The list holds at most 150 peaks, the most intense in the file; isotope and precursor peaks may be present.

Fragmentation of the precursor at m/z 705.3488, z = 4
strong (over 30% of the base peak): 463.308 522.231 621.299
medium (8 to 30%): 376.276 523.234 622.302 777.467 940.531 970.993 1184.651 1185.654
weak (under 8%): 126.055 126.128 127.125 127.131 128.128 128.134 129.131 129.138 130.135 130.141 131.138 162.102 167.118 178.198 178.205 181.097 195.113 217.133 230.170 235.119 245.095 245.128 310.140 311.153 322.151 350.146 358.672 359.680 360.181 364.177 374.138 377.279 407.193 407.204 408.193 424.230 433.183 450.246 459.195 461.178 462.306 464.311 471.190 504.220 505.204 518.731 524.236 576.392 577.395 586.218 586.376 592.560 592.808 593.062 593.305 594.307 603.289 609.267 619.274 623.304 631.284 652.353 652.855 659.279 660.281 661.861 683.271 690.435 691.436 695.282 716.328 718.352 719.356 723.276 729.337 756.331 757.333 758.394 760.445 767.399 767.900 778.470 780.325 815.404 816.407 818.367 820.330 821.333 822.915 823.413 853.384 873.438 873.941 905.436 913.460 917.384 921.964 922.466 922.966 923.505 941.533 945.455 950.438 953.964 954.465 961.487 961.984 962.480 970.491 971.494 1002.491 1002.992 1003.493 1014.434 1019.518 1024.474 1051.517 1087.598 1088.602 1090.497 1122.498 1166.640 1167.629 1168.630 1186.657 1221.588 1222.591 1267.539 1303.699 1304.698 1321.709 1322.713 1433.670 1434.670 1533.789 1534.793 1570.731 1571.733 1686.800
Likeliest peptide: RSYDVPPPPM(+15.99)EPDHPFYSNISK(+229.16)
Certainty: 95%
Mods: oxidation on M10 and a TMT 6/10/11-plex tag on K22; Molecular formula: C125[13C]4H189N30[15N]O38S; Bond coverage: 17 of 21; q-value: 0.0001; From protein: Phosphoglycerate mutase 1 (Pgam1, Q9DBJ1); Position in protein: 117-138; Stretches of unproven order: R1-Y3, M10-E11, P12-D13
Fragment ions: 126.128 = reporter, 127.125 = reporter, 127.131 = reporter, 128.128 = reporter, 128.134 = reporter, 129.131 = reporter, 129.138 = reporter, 130.135 = reporter, 130.141 = reporter, 131.138 = reporter, 167.118 = PP-CO internal, 195.113 = PP internal, 217.133 = PF-CO internal, 230.170 = whole tag, 235.119 = HP internal, 245.095 = PM(+15.99) internal, 245.128 = PF internal, 311.153 = b5 2+, 350.146 = PDH internal, 359.680 = b6 2+, 360.181 = b6 2+ 13C, 374.138 = PM(+15.99)E internal, 376.276 = y1, 377.279 = y1 13C, 407.204 = b3, 408.193 = PFY internal, 463.308 = y2, 464.311 = y2 13C, 471.190 = PPM(+15.99)E internal, 504.220 = b4-H2O, 505.204 = b4-NH3, 522.231 = b4, 523.234 = b4 13C, 524.236 = b4 13C2, 576.392 = y3, 577.395 = y3 13C, 586.218 = PM(+15.99)EPD internal, 593.305 = a5, 594.307 = a5 13C, 603.289 = b5-H2O, 609.267 = PFYSN internal, 621.299 = b5, 622.302 = b5 13C, 623.304 = b5 13C2, 652.353 = y9-H2O 2+, 652.855 = y9-H2O 2+ 13C, 683.271 = PPM(+15.99)EPD internal, 690.435 = y4, 691.436 = y4 13C, 718.352 = b6, 719.356 = b6 13C, 723.276 = PM(+15.99)EPDH internal, 757.333 = PDHPFY internal, 758.394 = y11-H2O 2+, 760.445 = y5-NH3, 767.399 = y11 2+, 767.900 = y11 2+ 13C, 777.467 = y5, 778.470 = y5 13C, 815.404 = b7, 816.407 = b7 13C, 822.915 = y12-H2O 2+, 823.413 = y12-H2O 2+ 13C, 873.438 = y13-CH4SO 2+, 873.941 = y13-CH4SO 2+ 13C, 905.436 = y13 2+, 921.964 = y14-CH4SO 2+, 922.466 = y14-CH4SO 2+ 13C, 922.966 = y14-CH4SO 2+ 13C2, 923.505 = y6-NH3, 940.531 = y6, 941.533 = y6 13C, 945.455 = y14-NH3 2+, 953.964 = y14 2+, 954.465 = y14 2+ 13C, 970.491 = y15-CH4SO 2+, 970.993 = y15-CH4SO 2+ 13C, 971.494 = y15-CH4SO 2+ 13C2, 1002.491 = y15 2+, 1002.992 = y15 2+ 13C, 1003.493 = y15 2+ 13C2, 1087.598 = y7, 1088.602 = y7 13C, 1166.640 = y8-H2O, 1167.629 = y8-NH3, 1168.630 = y8-NH3 13C, 1184.651 = y8, 1185.654 = y8 13C, 1186.657 = y8 13C2, 1221.588 = b11-CH4SO, 1222.591 = b11-CH4SO 13C, 1303.699 = y9-H2O, 1304.698 = y9-H2O 13C, 1321.709 = y9, 1322.713 = y9 13C, 1433.670 = b13-CH4SO, 1434.670 = b13-CH4SO 13C, 1533.789 = y11, 1534.793 = y11 13C, 1570.731 = b14-CH4SO, 1571.733 = b14-CH4SO 13C

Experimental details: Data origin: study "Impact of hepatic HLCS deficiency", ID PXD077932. This sample is of Mus musculus origin. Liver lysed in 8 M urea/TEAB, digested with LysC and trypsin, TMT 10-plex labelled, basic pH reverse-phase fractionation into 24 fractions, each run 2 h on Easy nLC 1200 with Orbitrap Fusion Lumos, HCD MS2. Conditions of this sample: run type: fraction series; material: liver; genotype: Hlcs floxed; time: 24 h fasted; tmt mix: eGFP-injected control and iCre-injected Hlcs liver knockout; fraction: 18. The digesting enzyme was trypsin. How were the spectra acquired? On Orbitrap Fusion Lumos, using HCD.